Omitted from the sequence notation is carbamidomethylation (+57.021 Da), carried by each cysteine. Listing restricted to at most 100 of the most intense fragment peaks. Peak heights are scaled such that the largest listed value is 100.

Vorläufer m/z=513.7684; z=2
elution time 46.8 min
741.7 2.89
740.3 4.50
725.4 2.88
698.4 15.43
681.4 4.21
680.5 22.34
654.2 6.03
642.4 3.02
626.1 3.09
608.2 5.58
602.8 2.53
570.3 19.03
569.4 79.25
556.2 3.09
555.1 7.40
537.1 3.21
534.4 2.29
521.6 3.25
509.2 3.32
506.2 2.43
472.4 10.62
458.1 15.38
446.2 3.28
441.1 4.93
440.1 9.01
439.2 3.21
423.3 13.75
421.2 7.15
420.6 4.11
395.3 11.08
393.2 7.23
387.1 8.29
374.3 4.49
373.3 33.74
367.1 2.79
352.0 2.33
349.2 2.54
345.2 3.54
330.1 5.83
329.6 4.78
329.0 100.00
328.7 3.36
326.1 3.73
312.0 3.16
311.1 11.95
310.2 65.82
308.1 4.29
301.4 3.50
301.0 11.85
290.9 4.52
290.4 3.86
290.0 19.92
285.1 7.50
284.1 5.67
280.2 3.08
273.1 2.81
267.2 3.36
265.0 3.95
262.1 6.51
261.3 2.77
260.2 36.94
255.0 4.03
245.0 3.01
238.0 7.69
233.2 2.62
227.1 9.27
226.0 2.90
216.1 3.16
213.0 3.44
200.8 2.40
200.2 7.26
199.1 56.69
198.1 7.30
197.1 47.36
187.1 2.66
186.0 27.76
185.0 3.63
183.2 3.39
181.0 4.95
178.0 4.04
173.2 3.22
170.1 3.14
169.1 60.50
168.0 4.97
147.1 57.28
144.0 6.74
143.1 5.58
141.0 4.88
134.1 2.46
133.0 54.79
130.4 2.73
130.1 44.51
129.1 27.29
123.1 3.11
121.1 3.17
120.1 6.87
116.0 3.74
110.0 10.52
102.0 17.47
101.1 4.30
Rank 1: KAEEKYMK (confidence 0.90)
Mods: none
Theoretical neutral mass: 1025.5216 Da
Mass error: +0.7 ppm
Backbone bonds with an ion: 3 of 7
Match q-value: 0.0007
Measured neutral mass: 1025.522 Da
Residues the ladder does not order: K1-E3, K5-M7
Peak assignments:
147.1,y1
569.4,y4
698.4,y5
329.0,b3
458.1,b4
129.1,y1-H2O
260.2,y2-H2O
423.3,y3-H2O
183.2,b2-NH3
440.1,b4-H2O
101.1,a1
570.3,y4 M+1

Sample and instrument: Digestion of the proteins employed trypsin. Precursor fragmentation: HCD. Low-resolution MS/MS; allow 0.5 m/z on fragment masses.